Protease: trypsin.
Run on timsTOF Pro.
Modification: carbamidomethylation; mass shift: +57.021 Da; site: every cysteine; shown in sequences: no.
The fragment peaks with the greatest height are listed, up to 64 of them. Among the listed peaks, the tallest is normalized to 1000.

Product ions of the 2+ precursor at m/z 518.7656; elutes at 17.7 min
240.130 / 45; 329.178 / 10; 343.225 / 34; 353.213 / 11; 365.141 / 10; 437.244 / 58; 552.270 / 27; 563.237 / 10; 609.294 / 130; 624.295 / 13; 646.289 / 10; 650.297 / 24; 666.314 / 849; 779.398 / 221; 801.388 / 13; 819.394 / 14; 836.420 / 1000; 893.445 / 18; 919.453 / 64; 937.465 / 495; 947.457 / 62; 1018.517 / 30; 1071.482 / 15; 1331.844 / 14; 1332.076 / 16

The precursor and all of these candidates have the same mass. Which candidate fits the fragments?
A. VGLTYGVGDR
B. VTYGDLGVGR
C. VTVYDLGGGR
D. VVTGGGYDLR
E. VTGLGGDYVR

Answer: E
b and y ion matches: 2 for A, 2 for B, 2 for C, 1 for D and 7 for E.

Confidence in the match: firm
Ion assignments:
b3-H2O 240.130
int TGLG 329.178
b4-H2O 353.213
y3 437.244
y4 552.270
y5 609.294
y6 666.314
y7 779.398
y8-NH3 819.394
y8 836.420
y9-H2O 919.453
y9 937.465